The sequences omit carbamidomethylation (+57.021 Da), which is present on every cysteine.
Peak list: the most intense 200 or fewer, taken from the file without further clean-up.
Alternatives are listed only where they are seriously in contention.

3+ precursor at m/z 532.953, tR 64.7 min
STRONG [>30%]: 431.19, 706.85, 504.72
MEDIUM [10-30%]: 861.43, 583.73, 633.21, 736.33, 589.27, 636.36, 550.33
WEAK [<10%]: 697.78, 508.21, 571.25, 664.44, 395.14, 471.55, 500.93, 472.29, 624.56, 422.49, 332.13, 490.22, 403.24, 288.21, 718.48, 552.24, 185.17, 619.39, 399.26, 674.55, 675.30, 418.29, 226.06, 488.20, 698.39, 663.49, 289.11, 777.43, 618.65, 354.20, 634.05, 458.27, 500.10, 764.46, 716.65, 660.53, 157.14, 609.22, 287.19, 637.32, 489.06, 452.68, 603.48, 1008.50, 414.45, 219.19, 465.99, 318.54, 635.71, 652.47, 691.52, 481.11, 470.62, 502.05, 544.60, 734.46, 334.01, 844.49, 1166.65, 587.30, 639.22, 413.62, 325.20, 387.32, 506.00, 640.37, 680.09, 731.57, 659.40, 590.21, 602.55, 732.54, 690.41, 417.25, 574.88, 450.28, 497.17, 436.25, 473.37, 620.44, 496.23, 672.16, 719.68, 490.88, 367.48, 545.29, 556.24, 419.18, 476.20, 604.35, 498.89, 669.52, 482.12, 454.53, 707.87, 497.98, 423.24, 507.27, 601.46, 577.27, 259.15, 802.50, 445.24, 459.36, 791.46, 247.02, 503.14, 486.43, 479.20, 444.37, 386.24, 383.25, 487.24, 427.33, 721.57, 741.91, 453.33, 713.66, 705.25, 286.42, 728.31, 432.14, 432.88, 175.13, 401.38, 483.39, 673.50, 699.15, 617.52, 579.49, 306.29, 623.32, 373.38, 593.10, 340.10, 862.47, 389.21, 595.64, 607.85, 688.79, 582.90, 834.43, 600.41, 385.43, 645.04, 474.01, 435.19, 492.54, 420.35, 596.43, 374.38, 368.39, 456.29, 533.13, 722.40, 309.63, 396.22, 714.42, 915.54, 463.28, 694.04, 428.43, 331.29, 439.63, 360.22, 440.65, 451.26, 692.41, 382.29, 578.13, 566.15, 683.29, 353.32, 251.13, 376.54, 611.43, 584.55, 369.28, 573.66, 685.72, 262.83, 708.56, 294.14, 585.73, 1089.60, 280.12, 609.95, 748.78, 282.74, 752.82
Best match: ALFVSAFPQQLTM[Oxidation]K
How sure: 99%
Molecular formula: C74H117N17O20S | Calculated monoisotopic mass: 1595.8382 Da | Matched intensity: 51% | Bond coverage: 8 of 13 | Stretches of unproven order: A1-L2, S5-A6, P8-Q9, T12-K14
Assigned peaks:
* 395.14 = y3+
* 508.21 = y4+
* 636.36 = y5+
* 861.43 = y7+
* 1008.50 = y8+
* 504.72 = y8++
* 583.73 = y10++
* 633.21 = y11++
* 706.85 = y12++
* 185.17 = b2+
* 332.13 = b3+
* 589.27 = b6+
* 736.33 = b7+
* 697.78 = y12-H2O++
* 571.25 = b6-H2O+
* 157.14 = a2+
* 431.19 = b4+ or y7++
* 396.22 = y3+ iso1
* 590.21 = b6+ iso1
* 637.32 = y5+ iso1
* 862.47 = y7+ iso1

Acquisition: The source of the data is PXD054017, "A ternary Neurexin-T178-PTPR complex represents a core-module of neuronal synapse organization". The study's record names Mus musculus and Rattus norvegicus. The sample: material: brain membrane fraction; treatment: affinity purification with anti-NRX1A; method: Orbitrap Elite, CID top10. Proteins were cut into peptides with trypsin. Tandem mass spectra were obtained by CID. Fragments were measured at unit resolution, so match them within 0.5 m/z.